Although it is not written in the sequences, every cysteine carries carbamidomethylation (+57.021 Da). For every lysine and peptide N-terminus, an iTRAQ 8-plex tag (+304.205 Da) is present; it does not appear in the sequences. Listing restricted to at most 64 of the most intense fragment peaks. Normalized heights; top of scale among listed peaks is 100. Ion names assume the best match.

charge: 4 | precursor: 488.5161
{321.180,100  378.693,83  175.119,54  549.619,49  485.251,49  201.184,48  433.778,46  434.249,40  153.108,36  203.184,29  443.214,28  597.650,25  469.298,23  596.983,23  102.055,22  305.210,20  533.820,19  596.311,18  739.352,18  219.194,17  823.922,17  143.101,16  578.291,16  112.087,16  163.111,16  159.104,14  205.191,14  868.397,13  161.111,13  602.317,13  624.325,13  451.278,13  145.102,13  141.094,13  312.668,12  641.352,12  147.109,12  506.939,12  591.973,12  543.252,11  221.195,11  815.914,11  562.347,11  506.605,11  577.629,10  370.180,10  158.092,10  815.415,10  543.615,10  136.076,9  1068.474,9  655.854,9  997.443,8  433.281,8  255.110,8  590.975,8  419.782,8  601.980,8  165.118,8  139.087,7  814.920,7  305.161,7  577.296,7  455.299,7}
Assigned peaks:
mz,ion
175.12,y1 +R
485.25,y3 +YF
641.35,y4 +R
321.18,y4²⁺
378.69,y5²⁺ +D
443.21,y6²⁺ +E
543.25,y8²⁺ +AE
506.61,y9³⁺ +K
434.25,b1 +E
433.78,b2²⁺ +K
469.30,b3²⁺ +A
533.82,b4²⁺ +E
655.85,b6²⁺ +ED
158.09,y1-NH3
305.16,y2-NH3
624.33,y4-NH3
312.67,y4-NH3²⁺
739.35,y5-NH3
370.18,y5-NH3²⁺
868.40,y6-NH3
997.44,y7-NH3
1068.47,y8-NH3
102.06,immonium E
112.09,immonium R-NH3
136.08,immonium Y
305.21,cleaved tag
506.94,y9³⁺ isotope
Top candidate: EKAEEDRYFR
Confidence: 99%
Mods: only the fixed ones; Chemical formula: C72[13C]14H135N23[15N]2O26; Calculated monoisotopic mass: 1950.0420 Da; Error: -3.5 ppm; Backbone bonds with an ion: 8 of 9; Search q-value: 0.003; Order taken from the database: Y8-F9

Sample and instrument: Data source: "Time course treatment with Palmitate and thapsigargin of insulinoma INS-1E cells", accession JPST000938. The sample was taken from Rattus rattus. Sample conditions: material: INS-1E insulinoma cells; strain: INS-1E. Digestion: trypsin. The mass spectrometer used was LTQ Orbitrap Velos, with HCD as the fragmentation method.